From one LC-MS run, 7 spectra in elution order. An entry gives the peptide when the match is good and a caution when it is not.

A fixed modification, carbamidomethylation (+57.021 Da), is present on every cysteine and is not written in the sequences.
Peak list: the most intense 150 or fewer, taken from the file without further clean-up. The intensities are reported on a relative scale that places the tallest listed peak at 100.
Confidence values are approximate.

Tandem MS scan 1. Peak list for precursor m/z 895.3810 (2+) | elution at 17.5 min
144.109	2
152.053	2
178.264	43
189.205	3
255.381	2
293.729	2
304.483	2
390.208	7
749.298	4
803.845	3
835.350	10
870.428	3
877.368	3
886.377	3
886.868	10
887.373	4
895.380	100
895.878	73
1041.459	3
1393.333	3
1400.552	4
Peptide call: RASPAEGAGEDEDDGASR (low)
Measured neutral mass: 1788.747 Da
Labelled peaks: {"390.208": "y4", "749.298": "y7", "1041.459": "b11", "1400.552": "b14", "886.377": "parent-H2O^2", "886.868": "parent-NH3^2", "895.380": "parent^2", "887.373": "parent-NH3^2 iso1", "895.878": "parent^2 iso1"}

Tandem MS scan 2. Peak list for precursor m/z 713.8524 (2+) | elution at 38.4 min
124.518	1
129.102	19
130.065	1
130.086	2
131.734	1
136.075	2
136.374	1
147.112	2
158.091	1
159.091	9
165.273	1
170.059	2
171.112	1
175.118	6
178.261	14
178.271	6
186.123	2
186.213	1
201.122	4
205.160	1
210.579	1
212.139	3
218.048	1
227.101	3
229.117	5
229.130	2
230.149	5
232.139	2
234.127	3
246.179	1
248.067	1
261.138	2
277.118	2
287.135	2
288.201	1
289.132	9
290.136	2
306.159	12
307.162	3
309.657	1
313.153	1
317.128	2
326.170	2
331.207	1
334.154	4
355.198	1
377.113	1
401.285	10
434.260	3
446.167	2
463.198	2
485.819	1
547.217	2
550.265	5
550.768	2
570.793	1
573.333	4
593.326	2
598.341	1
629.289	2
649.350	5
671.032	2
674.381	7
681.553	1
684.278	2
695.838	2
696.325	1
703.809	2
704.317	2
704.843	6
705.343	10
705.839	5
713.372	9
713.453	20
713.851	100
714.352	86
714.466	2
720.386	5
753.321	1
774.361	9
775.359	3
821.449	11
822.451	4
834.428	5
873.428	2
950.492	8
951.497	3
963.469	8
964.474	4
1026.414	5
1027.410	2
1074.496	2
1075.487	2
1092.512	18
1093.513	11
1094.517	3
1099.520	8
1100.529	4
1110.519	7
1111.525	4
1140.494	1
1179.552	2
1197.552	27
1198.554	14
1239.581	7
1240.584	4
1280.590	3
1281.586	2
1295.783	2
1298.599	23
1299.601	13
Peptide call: KTSCEFTGDILR (high)
Elemental formula: C60H99N17O21S
Monoisotopic mass: 1425.6922 Da
Share of listed intensity explained: 62%
Bonds covered: 10 of 11
Measured neutral mass: 1425.690 Da
Stretches of unproven order: G8-D9
Labelled peaks: {"175.118": "y1", "288.201": "y2", "401.285": "y3", "573.333": "y5", "674.381": "y6", "821.449": "y7", "950.492": "y8", "1110.519": "y9", "1197.552": "y10", "1298.599": "y11", "230.149": "b2", "753.321": "b6", "1026.414": "b9", "158.091": "y1-NH3", "1092.512": "y9-H2O", "1179.552": "y10-H2O", "1280.590": "y11-H2O", "212.139": "b2-H2O", "704.843": "parent-H2O^2", "705.343": "parent-NH3^2", "713.851": "parent^2", "201.122": "internal DI-CO", "229.117": "internal DI", "248.067": "internal SC", "277.118": "internal EF", "377.113": "internal SCE", "705.839": "parent-NH3^2 iso1", "714.352": "parent^2 iso1", "822.451": "y7 iso1", "951.497": "y8 iso1", "1027.410": "b9 iso1", "1093.513": "y9-H2O iso1", "1094.517": "y9-H2O iso2", "1111.525": "y9 iso1", "1198.554": "y10 iso1", "1281.586": "y11-H2O iso1", "1299.601": "y11 iso1"}
Apparently also in the isolation window: WFEENASQSTVK (2+), giving y1 147.112, y2 246.179, b2 334.154, y4 434.260, b3 463.198, y6 649.350, y7 720.386, y8 834.428, y9 963.469, y11 1239.581

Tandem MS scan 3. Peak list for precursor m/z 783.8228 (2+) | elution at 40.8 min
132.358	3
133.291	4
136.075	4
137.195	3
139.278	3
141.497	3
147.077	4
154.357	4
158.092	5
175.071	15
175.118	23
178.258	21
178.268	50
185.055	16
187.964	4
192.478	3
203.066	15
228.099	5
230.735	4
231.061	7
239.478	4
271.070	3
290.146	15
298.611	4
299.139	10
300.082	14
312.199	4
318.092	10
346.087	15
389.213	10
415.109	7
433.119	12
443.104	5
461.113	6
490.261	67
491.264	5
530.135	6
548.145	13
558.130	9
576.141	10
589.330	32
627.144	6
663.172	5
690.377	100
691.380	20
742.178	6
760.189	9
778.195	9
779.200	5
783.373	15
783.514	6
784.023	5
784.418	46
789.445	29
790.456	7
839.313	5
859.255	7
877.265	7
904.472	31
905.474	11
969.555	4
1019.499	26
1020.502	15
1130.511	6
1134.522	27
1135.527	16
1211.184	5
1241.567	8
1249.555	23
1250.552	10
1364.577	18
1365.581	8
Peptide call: DSDDDDDVTVTVDR (high)
Elemental formula: C60H95N17O32
Monoisotopic mass: 1565.6329 Da
Share of listed intensity explained: 71%
Bonds covered: 12 of 13
Measured neutral mass: 1565.631 Da
Stretches of unproven order: D1-S2
Labelled peaks: {"175.118": "y1", "290.146": "y2", "389.213": "y3", "490.261": "y4", "589.330": "y5", "690.377": "y6", "789.445": "y7", "904.472": "y8", "1019.499": "y9", "1134.522": "y10", "1249.555": "y11", "1364.577": "y12", "203.066": "b2", "318.092": "b3", "433.119": "b4", "548.145": "b5", "663.172": "b6", "778.195": "b7", "877.265": "b8", "158.092": "y1-NH3", "185.055": "b2-H2O", "300.082": "b3-H2O", "415.109": "b4-H2O", "530.135": "b5-H2O", "760.189": "b7-H2O", "859.255": "b8-H2O", "175.071": "a2", "231.061": "internal DD", "346.087": "internal DDD", "461.113": "internal DDDD", "491.264": "y4 iso1", "691.380": "y6 iso1", "779.200": "b7 iso1", "790.456": "y7 iso1", "905.474": "y8 iso1", "1020.502": "y9 iso1", "1135.527": "y10 iso1", "1250.552": "y11 iso1", "1365.581": "y12 iso1"}

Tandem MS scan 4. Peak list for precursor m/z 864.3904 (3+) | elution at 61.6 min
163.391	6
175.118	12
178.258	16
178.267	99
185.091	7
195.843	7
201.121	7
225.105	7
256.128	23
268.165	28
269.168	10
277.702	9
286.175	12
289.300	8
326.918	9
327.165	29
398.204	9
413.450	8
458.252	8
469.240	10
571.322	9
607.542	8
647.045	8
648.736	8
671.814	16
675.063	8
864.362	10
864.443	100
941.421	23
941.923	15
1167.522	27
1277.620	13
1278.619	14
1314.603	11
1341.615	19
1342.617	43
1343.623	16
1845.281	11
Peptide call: [Acetyl]-AAAAAAGPSPGSGPGDFPEGPEGEAPER (fairly high)
Elemental formula: C110H163N31O42
Monoisotopic mass: 2590.1572 Da
Share of listed intensity explained: 22%
Bonds covered: 9 of 27
Measured neutral mass: 2590.149 Da
Stretches of unproven order: A1-A2, G7-D16, P18-E19, G20-E27
Labelled peaks: {"175.118": "y1", "941.421": "y9", "1167.522": "y11", "1314.603": "y12", "185.091": "b2", "256.128": "b3", "327.165": "b4", "398.204": "b5", "469.240": "b6"}

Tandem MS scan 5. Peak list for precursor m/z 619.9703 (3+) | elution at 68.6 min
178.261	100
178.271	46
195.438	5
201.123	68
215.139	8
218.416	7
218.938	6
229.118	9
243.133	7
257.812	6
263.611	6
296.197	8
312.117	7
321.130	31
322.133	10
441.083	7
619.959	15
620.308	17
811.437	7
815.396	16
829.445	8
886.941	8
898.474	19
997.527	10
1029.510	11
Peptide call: DISAIEEAMSASLQQHK (fairly high)
Elemental formula: C77H128N22O29S
Monoisotopic mass: 1856.8938 Da
Share of listed intensity explained: 29%
Bonds covered: 4 of 16
Measured neutral mass: 1856.889 Da
Stretches of unproven order: D1-I2, S3-A8, A11-K17
Labelled peaks: {"811.437": "y7", "898.474": "y8", "1029.510": "y9", "815.396": "y15^2", "229.118": "b2", "201.123": "a2"}

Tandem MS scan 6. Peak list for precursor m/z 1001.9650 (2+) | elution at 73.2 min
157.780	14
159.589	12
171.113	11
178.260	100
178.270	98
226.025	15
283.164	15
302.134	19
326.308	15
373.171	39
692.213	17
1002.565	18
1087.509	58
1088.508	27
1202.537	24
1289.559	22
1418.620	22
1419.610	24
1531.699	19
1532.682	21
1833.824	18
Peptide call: AVSDVLESDPYFGFEEAK (fairly high)
Elemental formula: C91H131N19O32
Monoisotopic mass: 2001.9208 Da
Share of listed intensity explained: 40%
Bonds covered: 7 of 17
Measured neutral mass: 2001.915 Da
Stretches of unproven order: A1-V2, S3-D4, P10-K18
Labelled peaks: {"1087.509": "y9", "1202.537": "y10", "1289.559": "y11", "1418.620": "y12", "1531.699": "y13", "171.113": "b2", "373.171": "b4", "302.134": "internal VSD", "1088.508": "y9 iso1"}

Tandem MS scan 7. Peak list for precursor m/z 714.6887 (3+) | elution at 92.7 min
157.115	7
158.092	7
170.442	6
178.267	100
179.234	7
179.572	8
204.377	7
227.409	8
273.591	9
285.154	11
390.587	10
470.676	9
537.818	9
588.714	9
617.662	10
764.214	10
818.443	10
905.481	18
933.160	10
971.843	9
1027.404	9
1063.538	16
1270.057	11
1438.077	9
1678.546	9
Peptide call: NAVTQFISSMSASADVLAMAK (low)
Measured neutral mass: 2141.044 Da
Labelled peaks: {"818.443": "y8", "905.481": "y9", "1063.538": "y11", "285.154": "b3", "158.092": "a2"}

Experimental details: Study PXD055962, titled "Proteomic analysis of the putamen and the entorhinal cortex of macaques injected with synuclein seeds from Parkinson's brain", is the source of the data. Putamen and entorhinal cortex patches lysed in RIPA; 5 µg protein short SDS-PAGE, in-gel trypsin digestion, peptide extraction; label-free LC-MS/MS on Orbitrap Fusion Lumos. Sample details: organism: Papio (baboon). Proteins were proteolysed with trypsin. MS/MS on Orbitrap Fusion Lumos, fragmentation by HCD.